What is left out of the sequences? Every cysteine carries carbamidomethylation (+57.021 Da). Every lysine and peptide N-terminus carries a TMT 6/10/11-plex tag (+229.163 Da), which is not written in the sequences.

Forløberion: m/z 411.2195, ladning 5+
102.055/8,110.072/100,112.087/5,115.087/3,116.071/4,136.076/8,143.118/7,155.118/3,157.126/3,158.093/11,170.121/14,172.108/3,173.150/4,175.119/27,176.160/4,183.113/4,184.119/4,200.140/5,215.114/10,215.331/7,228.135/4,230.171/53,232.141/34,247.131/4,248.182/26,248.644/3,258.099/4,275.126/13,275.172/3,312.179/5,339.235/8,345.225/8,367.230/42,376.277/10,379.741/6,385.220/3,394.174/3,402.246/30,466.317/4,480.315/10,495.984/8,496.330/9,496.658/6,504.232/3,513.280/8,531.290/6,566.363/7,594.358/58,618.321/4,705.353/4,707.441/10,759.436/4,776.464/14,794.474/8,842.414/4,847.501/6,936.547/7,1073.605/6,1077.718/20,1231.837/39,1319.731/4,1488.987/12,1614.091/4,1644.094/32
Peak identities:
ion	m/z
y_1	175.12
y_2	232.14
y_3	345.23
y_4	402.25
y_5	531.29
y_6	618.32
y_7	705.35
y_8	842.41
b_1	367.23
b_1++	184.12
b_2	480.32
b_3	594.36
b_4	707.44
b_5	794.47
b_7	936.55
b_8	1073.61
y_1-NH3	158.09
y_2-NH3	215.11
y_4-NH3	385.22
y_5-H2O	513.28
b_5-H2O	776.46
b_6-H2O	847.50
a_1	339.24
a_3	566.36
int(LN-CO)	200.14
int(LN)	228.14
int(HH-CO)	247.13
int(HH)	275.13
imm E	102.06
imm H	110.07
imm R-NH3	112.09
intact tag	230.17
Hits: {"HLNLSAAHHHSSEGLGR": "99%"}
Modified residues: only the fixed ones; Elemental formula: C84[13C]4H139N30[15N]O26; Monoisotopic mass: 2051.0612 Da; Error: -0.0 ppm; Matched intensity: 66%; Bonds covered: 15 of 16; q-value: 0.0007; Order taken from the database: none

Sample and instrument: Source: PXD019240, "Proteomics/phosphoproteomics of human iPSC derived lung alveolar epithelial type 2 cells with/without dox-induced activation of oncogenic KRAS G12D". The specimen is from Homo sapiens. The protease here was trypsin. For these measurements the instrument was Q Exactive HF-X. The software merged each recognised isotope cluster into one peak at charge 1.